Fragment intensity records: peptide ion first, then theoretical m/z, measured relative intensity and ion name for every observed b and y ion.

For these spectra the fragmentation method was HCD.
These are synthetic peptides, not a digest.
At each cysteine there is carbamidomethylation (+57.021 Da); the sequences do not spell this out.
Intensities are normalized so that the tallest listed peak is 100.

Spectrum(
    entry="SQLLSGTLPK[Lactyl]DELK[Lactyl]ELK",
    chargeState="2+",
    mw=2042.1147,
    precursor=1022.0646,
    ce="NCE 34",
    masses=[147.113, 216.098, 260.197, 329.182, 389.239, 442.266, 589.356, 622.343, 702.440, 831.482, 946.509, 1146.625, 1212.647, 1243.678, 1356.762, 1514.831, 1601.863, 1714.947],
    heights=[13, 81, 7, 60, 6, 12, 15, 7, 7, 11, 6, 4, 12, 100, 16, 21, 27, 10],
    assignment=["y1", "b2", "y2", "b3", "y3", "b4", "y4", "y9++", "y5", "y6", "y7", "y8", "b11", "y9", "y10", "y12", "y13", "y14"]
)

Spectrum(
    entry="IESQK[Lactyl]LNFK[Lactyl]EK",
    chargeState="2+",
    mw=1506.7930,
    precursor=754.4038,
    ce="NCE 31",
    masses=[147.113, 243.134, 276.155, 330.166, 458.225, 476.271, 525.795, 589.824, 623.340, 633.340, 658.341, 737.383, 850.467, 885.468, 1032.536, 1050.583, 1178.642, 1265.674, 1361.695, 1394.716],
    heights=[32, 80, 14, 24, 16, 41, 14, 2, 41, 7, 12, 99, 100, 3, 2, 69, 8, 67, 3, 10],
    assignment=["y1", "b2", "y2", "b3", "b4", "y3", "y7++", "y8++", "y4", "y9++", "b5", "y5", "y6", "b7", "b8", "y7", "y8", "y9", "b10", "y10"]
)

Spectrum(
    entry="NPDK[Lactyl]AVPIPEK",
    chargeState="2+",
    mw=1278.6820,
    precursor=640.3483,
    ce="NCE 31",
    masses=[147.113, 212.103, 327.130, 373.208, 583.345, 598.283, 682.413, 697.352, 753.451, 907.488, 953.567, 1068.594, 1165.646],
    heights=[69, 23, 18, 100, 92, 13, 24, 21, 17, 5, 12, 3, 4],
    assignment=["y1", "b2", "b3", "y3", "y5", "b5", "y6", "b6", "y7", "b8", "y8", "y9", "y10"]
)

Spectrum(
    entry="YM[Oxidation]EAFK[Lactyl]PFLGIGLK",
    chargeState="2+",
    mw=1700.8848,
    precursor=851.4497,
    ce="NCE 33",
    masses=[147.113, 260.197, 311.106, 317.218, 430.302, 440.149, 487.324, 511.186, 600.408, 658.254, 747.476, 844.529, 858.370, 1044.645, 1191.714, 1262.751, 1391.793],
    heights=[9, 3, 28, 13, 6, 21, 22, 13, 12, 2, 4, 100, 2, 28, 24, 13, 22],
    assignment=["y1", "y2", "b2", "y3", "y4", "b3", "y5", "b4", "y6", "b5", "y7", "y8", "b6", "y9", "y10", "y11", "y12"]
)

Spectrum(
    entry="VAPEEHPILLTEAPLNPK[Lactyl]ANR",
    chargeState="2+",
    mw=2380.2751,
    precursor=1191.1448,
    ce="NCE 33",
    masses=[171.113, 175.119, 268.166, 289.162, 360.199, 397.208, 526.251, 663.310, 760.362, 873.446, 981.548, 986.531, 1099.615],
    heights=[3, 30, 3, 15, 20, 3, 14, 100, 18, 11, 24, 11, 27],
    assignment=["b2", "y1", "b3", "y2", "y3", "b4", "b5", "b6", "b7", "b8", "y8", "b9", "b10"]
)

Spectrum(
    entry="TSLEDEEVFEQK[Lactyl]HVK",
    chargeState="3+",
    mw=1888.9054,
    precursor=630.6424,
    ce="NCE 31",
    masses=[147.113, 189.087, 246.181, 302.171, 383.240, 543.801, 583.356, 608.322, 672.843, 711.415, 730.357, 840.457, 851.420, 872.407, 987.526, 1050.463, 1086.594, 1344.679, 1459.706],
    heights=[100, 22, 11, 5, 13, 7, 7, 1, 1, 6, 5, 13, 9, 1, 21, 3, 8, 1, 1],
    assignment=["y1", "b2", "y2", "b3", "y3", "y8++", "y4", "y9++", "y10++", "y5", "y11++", "y6", "y13++", "b14++", "y7", "b9", "y8", "y10", "y11"]
)

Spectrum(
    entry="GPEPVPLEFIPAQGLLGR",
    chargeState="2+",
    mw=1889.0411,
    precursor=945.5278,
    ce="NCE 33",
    masses=[155.081, 175.119, 232.140, 284.124, 345.224, 381.177, 458.309, 480.245, 515.330, 536.319, 577.298, 643.389, 690.382, 705.909, 714.426, 755.443, 803.969, 811.478, 819.425, 924.562, 966.493, 1071.631, 1079.577, 1200.674, 1247.667, 1313.758, 1410.810, 1509.879, 1606.932, 1735.974],
    heights=[15, 4, 2, 21, 1, 8, 1, 14, 3, 1, 1, 2, 1, 4, 2, 1, 1, 63, 1, 12, 1, 20, 1, 16, 1, 7, 100, 3, 8, 2],
    assignment=["b2", "y1", "y2", "b3", "y3", "b4", "y4", "b5", "y5", "y10++", "b6", "y6", "b7", "y13++", "y7", "y14++", "y15++", "y8", "b8", "y9", "b9", "y10", "b10", "y11", "b12", "y12", "y13", "y14", "y15", "y16"]
)